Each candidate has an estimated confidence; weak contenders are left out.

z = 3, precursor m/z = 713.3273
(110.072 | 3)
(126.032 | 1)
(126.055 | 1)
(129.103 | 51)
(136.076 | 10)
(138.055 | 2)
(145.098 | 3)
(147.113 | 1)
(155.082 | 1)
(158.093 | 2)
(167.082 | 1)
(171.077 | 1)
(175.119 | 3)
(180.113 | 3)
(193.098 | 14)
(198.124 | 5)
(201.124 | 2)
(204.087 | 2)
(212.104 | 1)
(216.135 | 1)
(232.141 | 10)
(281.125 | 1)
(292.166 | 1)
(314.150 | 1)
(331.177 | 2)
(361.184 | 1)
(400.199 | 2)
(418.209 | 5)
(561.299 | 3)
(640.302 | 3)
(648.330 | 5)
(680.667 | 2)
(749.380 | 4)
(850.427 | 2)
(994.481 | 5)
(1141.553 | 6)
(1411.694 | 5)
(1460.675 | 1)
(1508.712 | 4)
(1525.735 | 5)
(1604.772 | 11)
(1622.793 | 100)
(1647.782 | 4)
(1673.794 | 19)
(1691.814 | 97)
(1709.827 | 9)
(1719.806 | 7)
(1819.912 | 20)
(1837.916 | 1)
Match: GYKS(ph)PNNRFGSTTSSLEGR
How sure: near certain, 98%
Runners-up: -
Modified residues: phosphorylation on S4
Formula: C86H137N28O34P
Theoretical neutral mass: 2136.9590 Da
Bond coverage: 12 of 18
Protein's organism: Exaiptasia diaphana
Precursor neutral mass: 2136.960 Da
Order not shown by the fragments: G1-S4, N7-R8, G10-S11, S15-L16
Peak labels: 1622.793 is y15+; 1691.814 is y16-H3PO4+; 1819.912 is y17-H3PO4+; 193.098 is a2+; 1604.772 is y15-H2O+; 136.076 is Imm-Y; 232.141 is y2+; 1141.553 is y11+; 1525.735 is y14+; 994.481 is y10+; 648.330 is y6+; 418.209 is b4-H3PO4+; 1411.694 is y13+; 749.380 is y7+; 1508.712 is y14-NH3+; 561.299 is y5+; 175.119 is y1+; 680.667 is parent-H3PO4+++; 850.427 is y8+; 331.177 is b3-H2O+; 158.093 is y1-NH3+; 201.124 is internal-SL; 292.166 is internal-YK; 212.104 is internal-PN; 361.184 is y3+

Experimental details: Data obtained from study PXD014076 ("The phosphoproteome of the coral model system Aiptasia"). The sample was prepared from Exaiptasia diaphana. Sample details: material: whole anemones; extract: TiO2 phosphopeptide enrichment after high pH fractionation. Cleaved with trypsin. Fragments with a clear isotope pattern were recalculated as singly charged ions.